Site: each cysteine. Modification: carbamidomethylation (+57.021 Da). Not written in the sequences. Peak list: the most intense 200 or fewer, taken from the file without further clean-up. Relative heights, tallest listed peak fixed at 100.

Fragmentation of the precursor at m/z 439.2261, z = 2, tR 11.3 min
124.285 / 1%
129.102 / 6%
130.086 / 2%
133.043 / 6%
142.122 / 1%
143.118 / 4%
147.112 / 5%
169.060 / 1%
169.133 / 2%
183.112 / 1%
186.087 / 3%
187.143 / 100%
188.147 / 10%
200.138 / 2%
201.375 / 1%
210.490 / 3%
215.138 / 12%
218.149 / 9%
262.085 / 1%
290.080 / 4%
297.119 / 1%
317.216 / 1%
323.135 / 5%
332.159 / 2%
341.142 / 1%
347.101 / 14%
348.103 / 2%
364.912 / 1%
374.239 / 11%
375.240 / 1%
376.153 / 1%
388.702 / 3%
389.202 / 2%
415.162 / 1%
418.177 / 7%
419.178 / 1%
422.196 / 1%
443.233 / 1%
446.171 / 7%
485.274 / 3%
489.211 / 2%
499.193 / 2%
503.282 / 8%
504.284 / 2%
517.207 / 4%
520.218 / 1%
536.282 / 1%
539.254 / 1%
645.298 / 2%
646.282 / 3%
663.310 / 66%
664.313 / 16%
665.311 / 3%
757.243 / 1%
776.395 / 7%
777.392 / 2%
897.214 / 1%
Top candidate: TLCEGVAK
Reliability: 99%
Alternatives: none
Formula: C36H64N10O13S
Calculated mass: 876.4375 Da
Mass error: +0.2 ppm
Bond coverage: 7 of 7
Ion assignments: 129.102 y1-H2O | 130.086 y1-NH3 | 133.043 imm(C(cam)) | 147.112 y1 | 187.143 a2 | 188.147 a2 13C | 200.138 y2-H2O | 215.138 b2 | 218.149 y2 | 262.085 internal CE-CO | 290.080 internal CE | 317.216 y3 | 332.159 y6++ | 347.101 internal CEG | 348.103 internal CEG 13C | 374.239 y4 | 375.240 y4 13C | 388.702 y7++ | 389.202 y7++ 13C | 446.171 internal CEGV | 485.274 y5-H2O | 503.282 y5 | 504.284 y5 13C | 645.298 y6-H2O | 646.282 y6-NH3 | 663.310 y6 | 664.313 y6 13C | 665.311 y6 13C2 | 776.395 y7 | 777.392 y7 13C

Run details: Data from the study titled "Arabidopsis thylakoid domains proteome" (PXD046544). The sample originates from Arabidopsis thaliana. Digestion: trypsin. Instrument and fragmentation method: Q Exactive, HCD.